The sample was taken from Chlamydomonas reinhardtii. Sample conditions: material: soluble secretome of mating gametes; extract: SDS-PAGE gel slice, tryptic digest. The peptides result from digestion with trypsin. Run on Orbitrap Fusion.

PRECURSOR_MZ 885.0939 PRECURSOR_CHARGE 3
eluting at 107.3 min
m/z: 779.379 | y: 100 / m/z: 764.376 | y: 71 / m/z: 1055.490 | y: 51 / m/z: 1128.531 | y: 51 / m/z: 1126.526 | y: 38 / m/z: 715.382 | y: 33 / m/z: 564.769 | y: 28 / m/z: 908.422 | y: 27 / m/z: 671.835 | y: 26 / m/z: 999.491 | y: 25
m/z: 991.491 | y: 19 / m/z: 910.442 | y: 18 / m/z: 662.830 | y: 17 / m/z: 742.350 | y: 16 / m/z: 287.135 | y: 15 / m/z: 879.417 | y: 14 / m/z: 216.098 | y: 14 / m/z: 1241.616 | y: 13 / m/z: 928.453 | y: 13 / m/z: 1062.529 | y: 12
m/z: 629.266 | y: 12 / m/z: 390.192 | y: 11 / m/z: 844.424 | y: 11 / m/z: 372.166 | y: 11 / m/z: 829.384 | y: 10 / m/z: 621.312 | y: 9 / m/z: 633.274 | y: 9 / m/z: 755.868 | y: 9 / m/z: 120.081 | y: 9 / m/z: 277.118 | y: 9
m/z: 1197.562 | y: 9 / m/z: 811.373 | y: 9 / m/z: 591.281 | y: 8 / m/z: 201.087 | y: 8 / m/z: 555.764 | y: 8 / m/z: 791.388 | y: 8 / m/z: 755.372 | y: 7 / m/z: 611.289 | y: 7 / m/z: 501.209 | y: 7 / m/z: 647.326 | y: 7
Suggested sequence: AYHEQLSVAEITNAAFEPASMM(+15.99)VK (confidence 0.55); or AYHEQLSVAEITNAAFEPASM(+15.99)MVK (confidence 0.45)
Observed mass: 2652.260 Da
Explained peaks, assuming the first: [(120.081, "Imm-F"), (201.087, "internal AE"), (216.098, "internal TN"), (277.118, "internal FE"), (287.135, "internal TNA"), (372.166, "b3"), (390.192, "y7++"), (501.209, "b4"), (555.764, "b10-H2O++"), (564.769, "b10++"), (611.289, "y5"), (621.312, "b11++"), (629.266, "b5"), (633.274, "internal PASMM(+15.99)V"), (662.830, "b12-H2O++"), (671.835, "b12++"), (715.382, "y7-CH4SO"), (742.350, "b6"), (755.372, "b14-H2O++"), (755.868, "b14-NH3++"), (764.376, "b14++"), (779.379, "y7"), (791.388, "b15-NH3++"), (811.373, "b7-H2O"), (829.384, "b7"), (844.424, "y8-CH4SO"), (879.417, "precursor-NH3+++"), (908.422, "y8"), (910.442, "b8-H2O"), (928.453, "b8"), (991.491, "y9-CH4SO"), (999.491, "b9"), (1055.490, "y9"), (1062.529, "y10-CH4SO"), (1126.526, "y10"), (1128.531, "b10"), (1197.562, "y11"), (1241.616, "b11")]